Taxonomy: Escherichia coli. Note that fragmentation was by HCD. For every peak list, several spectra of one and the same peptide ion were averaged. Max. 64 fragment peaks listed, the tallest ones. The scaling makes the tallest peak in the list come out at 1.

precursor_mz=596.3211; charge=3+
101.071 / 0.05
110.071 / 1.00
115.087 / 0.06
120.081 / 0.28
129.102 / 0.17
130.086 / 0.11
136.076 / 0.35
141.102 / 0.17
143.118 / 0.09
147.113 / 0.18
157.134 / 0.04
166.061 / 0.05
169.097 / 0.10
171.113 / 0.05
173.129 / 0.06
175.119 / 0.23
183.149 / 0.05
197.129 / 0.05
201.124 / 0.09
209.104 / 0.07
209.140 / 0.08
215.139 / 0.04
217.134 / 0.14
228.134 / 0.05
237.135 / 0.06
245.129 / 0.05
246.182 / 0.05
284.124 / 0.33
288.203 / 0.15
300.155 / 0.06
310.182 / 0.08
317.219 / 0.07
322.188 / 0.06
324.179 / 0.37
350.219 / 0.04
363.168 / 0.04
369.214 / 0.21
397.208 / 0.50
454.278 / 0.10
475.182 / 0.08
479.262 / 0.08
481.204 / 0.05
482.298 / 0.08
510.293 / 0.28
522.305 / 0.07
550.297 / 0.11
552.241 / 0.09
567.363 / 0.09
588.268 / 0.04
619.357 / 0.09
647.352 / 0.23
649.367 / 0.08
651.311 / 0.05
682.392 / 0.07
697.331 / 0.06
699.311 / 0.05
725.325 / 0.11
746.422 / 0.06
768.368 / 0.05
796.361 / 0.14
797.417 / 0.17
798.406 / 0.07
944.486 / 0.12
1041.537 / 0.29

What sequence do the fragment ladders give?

Charge 3+ and m/z 596.3211 put the neutral mass of the precursor at 1785.941 Da.

Reading from the C-terminal end, the y series starts at water plus a proton (19.018):
y1 147.113: +128.095 = K
y2 246.182: +99.069 = V
y3 317.219: +71.037 = A
y4 454.278: +137.059 = H
y5 567.363: +113.085 = L/I
y6 682.392: +115.029 = D
y7 797.417: +115.025 = a gap consistent with D
y8 944.486: +147.069 = F
y9 1041.537: +97.051 = P
End of the y ladder to MH+: 745.41 = a gap, left open

The b ladder begins at 1.007 (a proton) and is read from the N-terminus:
b2 169.097: +168.090 = a gap (could be A + P, in either order)
b3 284.124: +115.027 = D
b4 397.208: +113.084 = L/I
b5 510.293: +113.085 = L/I
b6 647.352: +137.059 = H
b7 746.422: +99.070 = V

These singly charged ions give only part of the sequence: [168.090]DLLHVPF[115.025]DLHAVK. L stands for leucine or isoleucine, which have the same mass.

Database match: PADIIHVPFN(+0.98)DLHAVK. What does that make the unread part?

The gap of 168.090 is PA, calculated 168.090.
The gap of 115.025 is N(+0.98), calculated 115.027.
Calculated mass 1785.941 Da; observed 1785.941 Da.

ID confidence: very strong
Identified fragments: {"imm H": 110.07, "b4": 397.21, "b6^2": 324.18, "b3": 284.12, "y9": 1041.54, "imm F": 120.08, "b5": 510.29, "b6": 647.35, "a4": 369.21, "y1": 147.11, "y7": 797.42, "a2": 141.10, "y1-H2O": 129.10, "PF-CO internal": 217.13, "y8": 944.49, "y1-NH3": 130.09, "PFN(+0.98)DLH internal": 725.33, "b2": 169.10, "y4": 454.28, "a6": 619.36, "y5": 567.36, "AV-CO internal": 143.12, "a5": 482.30, "HV-CO internal": 209.14, "DIIH internal": 479.26, "PFN(+0.98)D internal": 475.18, "y6": 682.39, "HA internal": 209.10, "y3": 317.22, "HV internal": 237.14, "LHA internal": 322.19, "b7": 746.42, "ADI internal": 300.16, "N(+0.98)DLH internal": 481.20, "VP internal": 197.13, "AV internal": 171.11, "y2": 246.18, "PF internal": 245.13, "PFN(+0.98)DL internal": 588.27, "IHV internal": 350.22}